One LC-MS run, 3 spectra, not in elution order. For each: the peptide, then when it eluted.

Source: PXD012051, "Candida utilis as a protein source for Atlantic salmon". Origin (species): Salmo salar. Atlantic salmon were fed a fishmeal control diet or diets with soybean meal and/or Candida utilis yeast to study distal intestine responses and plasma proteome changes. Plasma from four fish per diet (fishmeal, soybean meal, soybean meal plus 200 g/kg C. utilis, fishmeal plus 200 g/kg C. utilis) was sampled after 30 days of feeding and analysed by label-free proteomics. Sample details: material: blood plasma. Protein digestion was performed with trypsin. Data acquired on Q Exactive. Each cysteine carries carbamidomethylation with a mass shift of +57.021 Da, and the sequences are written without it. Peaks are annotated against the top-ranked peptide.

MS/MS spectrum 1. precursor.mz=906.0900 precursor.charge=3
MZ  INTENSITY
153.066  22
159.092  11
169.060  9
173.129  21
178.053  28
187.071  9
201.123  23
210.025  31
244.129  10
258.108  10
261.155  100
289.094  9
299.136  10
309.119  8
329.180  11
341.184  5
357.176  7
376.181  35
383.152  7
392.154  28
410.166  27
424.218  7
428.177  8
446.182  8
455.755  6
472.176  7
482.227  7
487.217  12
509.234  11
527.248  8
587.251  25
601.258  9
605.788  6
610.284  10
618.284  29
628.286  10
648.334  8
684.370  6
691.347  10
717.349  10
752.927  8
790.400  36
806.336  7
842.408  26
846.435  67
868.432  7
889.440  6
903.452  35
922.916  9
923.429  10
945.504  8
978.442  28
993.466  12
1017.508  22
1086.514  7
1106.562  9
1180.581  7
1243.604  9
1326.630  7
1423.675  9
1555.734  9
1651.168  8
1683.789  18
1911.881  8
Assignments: 169.060 -> b2-H2O, 187.071 -> b2, 244.129 -> y2-NH3, 258.108 -> b3, 261.155 -> y2, 329.180 -> int(TVQ), 376.181 -> y3, 428.177 -> b5-H2O, 446.182 -> b5, 472.176 -> int(NQN(+0.98)N), 487.217 -> y4-NH3, 527.248 -> b6-H2O, 601.258 -> y5-NH3, 618.284 -> y5, 628.286 -> b7-H2O, 717.349 -> y6, 842.408 -> y15^2, 993.466 -> y8, 1086.514 -> y19^2, 1243.604 -> y10, 1683.789 -> y15
Top candidate: EGASTVTVQCPSGAQHLFEVNQN(+0.98)NK, very likely
Eluted at 72.0 min

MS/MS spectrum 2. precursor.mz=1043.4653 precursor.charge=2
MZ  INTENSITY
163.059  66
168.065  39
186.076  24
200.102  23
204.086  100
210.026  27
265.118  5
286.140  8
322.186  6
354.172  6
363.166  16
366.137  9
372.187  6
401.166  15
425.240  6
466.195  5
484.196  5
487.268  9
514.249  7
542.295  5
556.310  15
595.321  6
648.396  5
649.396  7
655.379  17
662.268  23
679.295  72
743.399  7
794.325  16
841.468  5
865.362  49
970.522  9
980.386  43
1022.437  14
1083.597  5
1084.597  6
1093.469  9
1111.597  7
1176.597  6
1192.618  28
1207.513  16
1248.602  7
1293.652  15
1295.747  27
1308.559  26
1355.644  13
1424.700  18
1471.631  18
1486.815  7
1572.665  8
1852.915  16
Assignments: 286.140 -> b3, 401.166 -> b4, 514.249 -> b5, 662.268 -> y5-NH3, 679.295 -> y5, 794.325 -> y6, 865.362 -> y7, 980.386 -> y8, 1093.469 -> y9, 1207.513 -> y10, 1308.559 -> y11, 1471.631 -> y12, 1572.665 -> y13
Top candidate: GDLDLTYTNLN(+0.98)ADGTCWR, near certain
Eluted at 101.5 min

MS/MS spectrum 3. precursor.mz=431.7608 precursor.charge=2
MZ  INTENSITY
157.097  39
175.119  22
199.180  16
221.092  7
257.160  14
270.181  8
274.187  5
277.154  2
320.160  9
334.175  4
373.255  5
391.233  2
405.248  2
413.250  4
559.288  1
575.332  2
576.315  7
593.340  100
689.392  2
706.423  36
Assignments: 157.097 -> b1, 175.119 -> y1, 221.092 -> int(YG), 257.160 -> y2-NH3, 270.181 -> b2, 274.187 -> y2, 277.154 -> int(LY), 320.160 -> int(YGV), 334.175 -> int(LYG), 373.255 -> y3, 405.248 -> a3, 413.250 -> y4-NH3, 576.315 -> y5-NH3, 593.340 -> y5, 689.392 -> y6-NH3, 706.423 -> y6
Top candidate: (+43.01)-LLYGVVR, very likely
Eluted at 113.9 min